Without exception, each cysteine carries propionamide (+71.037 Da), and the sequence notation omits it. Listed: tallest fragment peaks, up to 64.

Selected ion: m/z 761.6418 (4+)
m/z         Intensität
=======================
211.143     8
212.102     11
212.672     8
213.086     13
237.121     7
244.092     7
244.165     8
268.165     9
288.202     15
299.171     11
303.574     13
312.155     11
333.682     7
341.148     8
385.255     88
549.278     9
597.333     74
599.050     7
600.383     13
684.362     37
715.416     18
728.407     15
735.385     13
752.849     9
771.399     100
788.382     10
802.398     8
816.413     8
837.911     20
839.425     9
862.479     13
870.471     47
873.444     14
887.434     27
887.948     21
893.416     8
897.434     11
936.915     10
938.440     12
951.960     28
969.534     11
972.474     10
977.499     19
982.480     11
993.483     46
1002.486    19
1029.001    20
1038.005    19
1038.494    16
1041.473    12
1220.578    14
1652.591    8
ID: IGPSEVENALMEHPAVVETAVVSSPDPIR
Match confidence: high, 99%
Mods: none | Theoretical neutral mass: 3042.5332 Da | Error: +1.6 ppm | Share of listed intensity explained: 68% | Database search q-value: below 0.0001 | Residues the ladder does not order: G2-P3, S4-A9, L10-P14, P25-D26, I28-R29
Fragment assignments:
| m/z | ion |
|---|---|
| 211.143 | internal-PI |
| 213.086 | internal-PD |
| 244.092 | internal-EN |
| 268.165 | b3 |
| 288.202 | y2 |
| 299.171 | y5^2+ |
| 333.682 | y6-H2O^2+ |
| 385.255 | y3 |
| 597.333 | y5 |
| 684.362 | y6 |
| 752.849 | b14^2+ |
| 771.399 | y7 |
| 788.382 | b15^2+ |
| 837.911 | b16^2+ |
| 870.471 | y8 |
| 887.434 | b17^2+ |
| 897.434 | b9 |
| 951.960 | b18^2+ |
| 969.534 | y9 |
| 977.499 | y28^3+ |
| 993.483 | b10-NH3 |
| 1002.486 | b19^2+ |
| 1029.001 | b20-H2O^2+ |
| 1038.005 | b20^2+ |

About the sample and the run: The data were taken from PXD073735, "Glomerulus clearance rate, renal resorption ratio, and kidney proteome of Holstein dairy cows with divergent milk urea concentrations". The origin of the sample is Bos taurus. Conditions of this sample: strain: German Holstein; material: kidney cortex and medulla; medium: total mixed ration, 15% crude protein. The proteins were cleaved with trypsin. The instrument was Q Exactive HF.